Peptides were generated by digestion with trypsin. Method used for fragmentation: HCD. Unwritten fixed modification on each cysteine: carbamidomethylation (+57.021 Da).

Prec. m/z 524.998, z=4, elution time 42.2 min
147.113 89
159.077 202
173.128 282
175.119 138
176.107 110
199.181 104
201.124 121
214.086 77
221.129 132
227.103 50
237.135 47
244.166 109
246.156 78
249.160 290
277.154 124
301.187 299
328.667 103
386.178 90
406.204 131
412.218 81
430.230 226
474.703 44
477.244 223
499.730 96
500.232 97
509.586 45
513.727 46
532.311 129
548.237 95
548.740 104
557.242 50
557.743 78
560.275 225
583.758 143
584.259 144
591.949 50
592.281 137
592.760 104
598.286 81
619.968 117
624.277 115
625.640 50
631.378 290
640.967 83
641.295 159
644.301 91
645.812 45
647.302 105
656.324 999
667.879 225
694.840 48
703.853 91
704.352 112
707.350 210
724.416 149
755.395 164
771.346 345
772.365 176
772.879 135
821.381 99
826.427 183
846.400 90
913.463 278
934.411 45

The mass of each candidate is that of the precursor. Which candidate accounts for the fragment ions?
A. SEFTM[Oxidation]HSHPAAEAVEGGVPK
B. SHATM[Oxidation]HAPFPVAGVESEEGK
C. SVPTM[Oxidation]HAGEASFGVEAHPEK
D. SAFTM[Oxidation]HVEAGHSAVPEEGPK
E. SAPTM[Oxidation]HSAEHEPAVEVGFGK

D. b and y ions with a match: 2 for A, 1 for B, 1 for C, 12 for D and 3 for E.

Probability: 99%
Fragment ions:
| m/z | ion |
|---|---|
| 147.113 | y1 |
| 159.077 | b2 |
| 244.166 | y2 |
| 301.187 | y3 |
| 328.667 | y6^2 |
| 412.218 | y4-H2O |
| 430.230 | y4 |
| 583.758 | b11-H2O^2 |
| 584.259 | b11-H2O^2 iso1 |
| 592.760 | b11^2 |
| 656.324 | y6 |
| 694.840 | y14-H2O^2 |
| 703.853 | y14^2 |
| 704.352 | y14^2 iso1 |
| 755.395 | y7 |
| 826.427 | y8 |
| 913.463 | y9 |